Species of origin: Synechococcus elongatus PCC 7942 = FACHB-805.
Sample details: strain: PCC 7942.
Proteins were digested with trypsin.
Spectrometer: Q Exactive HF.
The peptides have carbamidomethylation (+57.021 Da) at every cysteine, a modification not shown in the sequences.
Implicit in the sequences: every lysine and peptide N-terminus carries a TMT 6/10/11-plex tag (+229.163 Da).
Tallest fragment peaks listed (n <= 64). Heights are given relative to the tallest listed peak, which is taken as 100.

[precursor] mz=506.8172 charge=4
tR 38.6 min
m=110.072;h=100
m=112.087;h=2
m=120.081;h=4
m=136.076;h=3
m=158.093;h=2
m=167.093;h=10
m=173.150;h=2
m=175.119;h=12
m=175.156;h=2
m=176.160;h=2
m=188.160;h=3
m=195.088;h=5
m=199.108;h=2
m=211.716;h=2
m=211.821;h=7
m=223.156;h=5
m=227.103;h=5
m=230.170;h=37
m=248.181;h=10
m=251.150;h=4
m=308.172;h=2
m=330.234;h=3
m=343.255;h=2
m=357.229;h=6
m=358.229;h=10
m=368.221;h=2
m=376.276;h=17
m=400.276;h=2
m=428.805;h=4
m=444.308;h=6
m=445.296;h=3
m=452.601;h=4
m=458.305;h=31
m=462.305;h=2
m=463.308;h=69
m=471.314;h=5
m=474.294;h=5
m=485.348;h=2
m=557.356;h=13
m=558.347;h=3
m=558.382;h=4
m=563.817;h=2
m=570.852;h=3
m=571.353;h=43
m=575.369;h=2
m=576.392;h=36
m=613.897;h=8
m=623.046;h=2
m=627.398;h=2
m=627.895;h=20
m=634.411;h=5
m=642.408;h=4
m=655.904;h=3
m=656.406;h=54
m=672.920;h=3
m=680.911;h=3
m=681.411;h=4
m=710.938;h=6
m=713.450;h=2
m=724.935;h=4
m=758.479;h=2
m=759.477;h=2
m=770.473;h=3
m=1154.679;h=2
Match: QLSKPELGHLSK
Estimated probability: 0.99
PTMs: only the fixed ones; Formula: C83[13C]12H161N20[15N]3O24; Theoretical neutral mass: 2023.2398 Da; Precursor error: -0.1 ppm; Explained intensity: 77%; Bonds covered: 10 of 11; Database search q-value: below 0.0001; Protein: Large ribosomal subunit protein uL3 (rplC, Q31L07); Protein positions: 60-71; Observed mass: 2023.240 Da
Peak identities:
m=110.072;h=100 "immonium H"
m=112.087;h=2 "unknown"
m=120.081;h=4 "unknown"
m=136.076;h=3 "unknown"
m=158.093;h=2 "unknown"
m=167.093;h=10 "internal GH-CO"
m=173.150;h=2 "unknown"
m=175.119;h=12 "unknown"
m=175.156;h=2 "unknown"
m=176.160;h=2 "unknown"
m=188.160;h=3 "unknown"
m=195.088;h=5 "internal GH"
m=199.108;h=2 "internal PE-CO"
m=211.716;h=2 "unknown"
m=211.821;h=7 "unknown"
m=223.156;h=5 "internal HL-CO"
m=227.103;h=5 "internal PE"
m=230.170;h=37 "intact tag"
m=248.181;h=10 "unknown"
m=251.150;h=4 "internal HL"
m=308.172;h=2 "internal LGH"
m=330.234;h=3 "a1"
m=343.255;h=2 "unknown"
m=357.229;h=6 "y4^2"
m=358.229;h=10 "b1"
m=368.221;h=2 "unknown"
m=376.276;h=17 "y1"
m=400.276;h=2 "unknown"
m=428.805;h=4 "unknown"
m=444.308;h=6 "unknown"
m=445.296;h=3 "y2-H2O"
m=452.601;h=4 "unknown"
m=458.305;h=31 "b4^2"
m=462.305;h=2 "unknown"
m=463.308;h=69 "y2"
m=471.314;h=5 "b2"
m=474.294;h=5 "unknown"
m=485.348;h=2 "unknown"
m=557.356;h=13 "unknown"
m=558.347;h=3 "b3"
m=558.382;h=4 "y3-H2O"
m=563.817;h=2 "unknown"
m=570.852;h=3 "unknown"
m=571.353;h=43 "b6^2"
m=575.369;h=2 "unknown"
m=576.392;h=36 "y3"
m=613.897;h=8 "unknown"
m=623.046;h=2 "unknown"
m=627.398;h=2 "unknown"
m=627.895;h=20 "b7^2"
m=634.411;h=5 "unknown"
m=642.408;h=4 "unknown"
m=655.904;h=3 "unknown"
m=656.406;h=54 "b8^2"
m=672.920;h=3 "unknown"
m=680.911;h=3 "unknown"
m=681.411;h=4 "unknown"
m=710.938;h=6 "unknown"
m=713.450;h=2 "y4"
m=724.935;h=4 "b9^2"
m=758.479;h=2 "unknown"
m=759.477;h=2 "unknown"
m=770.473;h=3 "y5"
m=1154.679;h=2 "unknown"